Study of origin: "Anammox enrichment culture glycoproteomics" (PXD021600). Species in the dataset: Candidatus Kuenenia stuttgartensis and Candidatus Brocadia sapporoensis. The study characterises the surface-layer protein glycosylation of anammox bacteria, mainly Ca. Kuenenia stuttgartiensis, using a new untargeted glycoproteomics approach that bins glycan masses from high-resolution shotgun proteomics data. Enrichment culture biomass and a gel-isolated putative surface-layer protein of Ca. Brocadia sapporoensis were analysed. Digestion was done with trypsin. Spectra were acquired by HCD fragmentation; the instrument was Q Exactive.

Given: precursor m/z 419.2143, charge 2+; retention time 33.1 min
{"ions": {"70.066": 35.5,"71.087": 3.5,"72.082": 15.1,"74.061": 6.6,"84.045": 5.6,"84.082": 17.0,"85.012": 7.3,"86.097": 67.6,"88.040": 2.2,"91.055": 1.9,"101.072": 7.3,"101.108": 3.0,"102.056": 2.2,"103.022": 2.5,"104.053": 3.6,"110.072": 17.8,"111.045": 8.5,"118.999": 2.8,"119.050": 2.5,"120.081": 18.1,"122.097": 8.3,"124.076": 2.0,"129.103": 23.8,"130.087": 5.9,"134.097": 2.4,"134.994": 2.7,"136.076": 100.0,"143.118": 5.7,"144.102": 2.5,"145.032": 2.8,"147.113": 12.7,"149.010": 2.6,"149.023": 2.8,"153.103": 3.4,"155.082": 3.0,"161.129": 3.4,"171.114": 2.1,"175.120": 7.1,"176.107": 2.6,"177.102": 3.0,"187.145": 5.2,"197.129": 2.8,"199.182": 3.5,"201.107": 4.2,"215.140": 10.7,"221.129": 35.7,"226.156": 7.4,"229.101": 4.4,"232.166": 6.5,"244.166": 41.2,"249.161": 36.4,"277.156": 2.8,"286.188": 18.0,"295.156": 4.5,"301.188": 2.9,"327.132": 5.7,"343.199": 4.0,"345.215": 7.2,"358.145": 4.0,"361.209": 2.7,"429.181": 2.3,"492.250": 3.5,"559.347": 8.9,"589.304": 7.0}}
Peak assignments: none
Sequences that fit: unassigned